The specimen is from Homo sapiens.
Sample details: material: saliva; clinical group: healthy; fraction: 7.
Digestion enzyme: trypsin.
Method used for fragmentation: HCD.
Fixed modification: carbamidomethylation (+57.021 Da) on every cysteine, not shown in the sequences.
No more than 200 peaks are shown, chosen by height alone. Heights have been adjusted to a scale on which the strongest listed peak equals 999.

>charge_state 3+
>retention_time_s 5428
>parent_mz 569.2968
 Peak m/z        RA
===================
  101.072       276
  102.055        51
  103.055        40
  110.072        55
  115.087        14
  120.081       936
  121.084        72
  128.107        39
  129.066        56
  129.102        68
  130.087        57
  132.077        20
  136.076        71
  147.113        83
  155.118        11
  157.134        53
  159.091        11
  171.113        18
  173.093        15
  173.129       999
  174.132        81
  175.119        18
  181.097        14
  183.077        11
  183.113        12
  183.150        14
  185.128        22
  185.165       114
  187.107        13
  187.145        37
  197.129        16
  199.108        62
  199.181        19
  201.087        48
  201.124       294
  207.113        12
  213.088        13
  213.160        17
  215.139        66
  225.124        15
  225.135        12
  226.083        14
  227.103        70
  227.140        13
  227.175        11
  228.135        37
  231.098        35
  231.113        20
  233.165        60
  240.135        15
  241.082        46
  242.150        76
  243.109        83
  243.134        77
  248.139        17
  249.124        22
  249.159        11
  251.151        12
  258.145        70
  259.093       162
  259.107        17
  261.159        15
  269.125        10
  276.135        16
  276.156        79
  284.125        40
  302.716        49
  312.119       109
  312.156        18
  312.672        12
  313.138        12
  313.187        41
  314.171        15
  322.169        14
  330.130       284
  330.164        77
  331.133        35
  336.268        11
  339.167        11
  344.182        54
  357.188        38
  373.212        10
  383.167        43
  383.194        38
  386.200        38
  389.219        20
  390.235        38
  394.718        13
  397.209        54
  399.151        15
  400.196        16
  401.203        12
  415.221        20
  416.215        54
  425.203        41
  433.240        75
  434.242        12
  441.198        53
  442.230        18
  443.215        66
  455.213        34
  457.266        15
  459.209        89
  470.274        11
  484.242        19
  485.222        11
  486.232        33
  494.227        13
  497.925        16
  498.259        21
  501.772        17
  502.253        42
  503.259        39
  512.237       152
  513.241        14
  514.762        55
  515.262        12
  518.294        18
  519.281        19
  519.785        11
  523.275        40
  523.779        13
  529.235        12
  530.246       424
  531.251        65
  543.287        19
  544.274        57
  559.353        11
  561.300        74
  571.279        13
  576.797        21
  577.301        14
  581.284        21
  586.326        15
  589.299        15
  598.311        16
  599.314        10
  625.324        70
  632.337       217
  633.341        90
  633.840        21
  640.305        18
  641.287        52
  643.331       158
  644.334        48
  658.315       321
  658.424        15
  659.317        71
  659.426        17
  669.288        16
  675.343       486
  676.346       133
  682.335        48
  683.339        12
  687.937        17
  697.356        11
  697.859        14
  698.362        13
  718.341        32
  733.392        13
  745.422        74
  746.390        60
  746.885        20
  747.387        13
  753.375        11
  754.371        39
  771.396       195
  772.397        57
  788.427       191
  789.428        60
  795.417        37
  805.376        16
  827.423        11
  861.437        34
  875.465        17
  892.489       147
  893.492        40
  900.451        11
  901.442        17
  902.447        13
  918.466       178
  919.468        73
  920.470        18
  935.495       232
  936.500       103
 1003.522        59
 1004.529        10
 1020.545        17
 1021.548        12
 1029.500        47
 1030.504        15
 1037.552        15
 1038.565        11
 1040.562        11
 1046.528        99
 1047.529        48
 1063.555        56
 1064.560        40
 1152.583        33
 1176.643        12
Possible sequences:
#1 SLEEAIQFINQR(+0.98)EK 99%
Mods: citrullination on R12 | Chemical formula: C74H120N20O26 | Share of listed intensity explained: 73% | Source protein: Aldehyde dehydrogenase, dimeric NADP-preferring (ALDH3A1, P30838) | Position in protein: 347-360 | Protein's organism: Homo sapiens | Neutral mass: 1704.869 Da
Peak labels: 147.113 [y1 +K]; 276.156 [y2 +E]; 433.240 [y3 +R(+0.98)]; 561.300 [y4 +Q]; 675.343 [y5 +N]; 788.427 [y6 +I]; 394.718 [y6++]; 935.495 [y7 +F]; 1063.555 [y8 +Q]; 1176.643 [y9 +I]; 201.124 [b2 +SL]; 330.164 [b3 +E]; 459.209 [b4 +E]; 530.246 [b5 +A]; 643.331 [b6 +I]; 771.396 [b7 +Q]; 918.466 [b8 +F]; 129.102 [y1-H2O]; 130.087 [y1-NH3]; 258.145 [y2-H2O]; 416.215 [y3-NH3]; 543.287 [y4-H2O]; 544.274 [y4-NH3]; 658.315 [y5-NH3]; 386.200 [y6-NH3++]; 1046.528 [y8-NH3]; 523.275 [y8-H2O++]; 183.113 [b2-H2O]; 312.156 [b3-H2O]; 441.198 [b4-H2O]; 512.237 [b5-H2O]; 625.324 [b6-H2O]; 900.451 [b8-H2O]; 173.129 [a2]; 502.253 [a5]; 157.134 [AI-CO internal]; 173.093 [EA-CO internal]; 183.077 [EA-H2O internal]; 185.128 [AI internal]; 201.087 [EA internal]; 215.139 [LE-CO internal]; 225.124 [LE-H2O internal]; 228.135 [IN internal]; 231.098 [EE-CO internal]; 233.165 [FI-CO internal]; 241.082 [EE-H2O internal]; 242.150 [IQ internal]; 243.109 [NQ internal]; 243.134 [LE internal]; 248.139 [QF-CO internal]; 259.093 [EE internal]; 261.159 [FI internal]; 276.135 [QF internal]; 312.119 [EEA-H2O internal]; 313.187 [AIQ internal]; 314.171 [EAI internal]; 330.130 [EEA internal]; 389.219 [IQF internal]; 400.196 [NQR(+0.98) internal]; 442.230 [EAIQ internal]; 443.215 [LEEA internal]; 503.259 [QFIN internal]; 529.235 [NQR(+0.98)E internal]; 101.072 [Q immonium]; 102.055 [E immonium]; 120.081 [F immonium]; 121.084 [F immonium isotope]; 174.132 [a2 isotope]; 331.133 [EEA internal isotope]; 434.242 [y3 isotope]; 513.241 [b5-H2O isotope]; 523.779 [y8-H2O++ isotope]; 531.251 [b5 isotope]; 644.334 [b6 isotope]; 659.317 [y5-NH3 isotope]; 676.346 [y5 isotope]; 772.397 [b7 isotope]; 789.428 [y6 isotope]; 919.468 [b8 isotope]; 920.470 [b8 2nd isotope]; 936.500 [y7 isotope]; 1047.529 [y8-NH3 isotope]; 1064.560 [y8 isotope]